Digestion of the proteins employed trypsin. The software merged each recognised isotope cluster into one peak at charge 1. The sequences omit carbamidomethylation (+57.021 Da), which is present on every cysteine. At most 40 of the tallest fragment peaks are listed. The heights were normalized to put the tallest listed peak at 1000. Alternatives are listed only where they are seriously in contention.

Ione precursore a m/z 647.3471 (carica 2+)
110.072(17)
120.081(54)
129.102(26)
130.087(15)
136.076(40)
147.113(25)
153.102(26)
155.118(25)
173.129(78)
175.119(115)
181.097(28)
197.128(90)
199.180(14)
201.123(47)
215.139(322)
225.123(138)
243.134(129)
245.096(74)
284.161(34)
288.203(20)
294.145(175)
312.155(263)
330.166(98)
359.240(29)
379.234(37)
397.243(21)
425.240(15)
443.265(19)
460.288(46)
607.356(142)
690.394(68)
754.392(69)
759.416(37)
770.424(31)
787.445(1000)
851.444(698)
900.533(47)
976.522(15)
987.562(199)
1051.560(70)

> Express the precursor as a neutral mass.
The expression (m/z − 1.00728) × 2 evaluates to 1292.680 Da.

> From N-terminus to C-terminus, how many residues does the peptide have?
11 residues long.

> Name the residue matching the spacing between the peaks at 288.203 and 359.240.
That is a gap of 71.037, so it matches alanine (A) (residue mass 71.037).

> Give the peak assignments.
y1 +R = 175.119 | y2 +L = 288.203 | y3 +A = 359.240 | y4 +T = 460.288 | y5 +F = 607.356 | y6 +M[Oxidation] = 754.392 | y7 +P = 851.444 | y9 +SL = 1051.560 | b2 +EL = 243.134 | b3 +S = 330.166 | y4-NH3 = 443.265 | y6-CH4SO = 690.394 | y7-CH4SO = 787.445 | y8-CH4SO = 900.533 | y9-CH4SO = 987.562 | b2-H2O = 225.123 | b3-H2O = 312.155 | b4-H2O = 425.240 | a2 = 215.139 | int LS-CO = 173.129 | int LS = 201.123 | int PM[Oxidation] = 245.096 | imm. F = 120.081

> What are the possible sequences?
ELSLPM[Oxidation]FTALR
Confidence in the match: 99%

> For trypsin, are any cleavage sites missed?
It has none.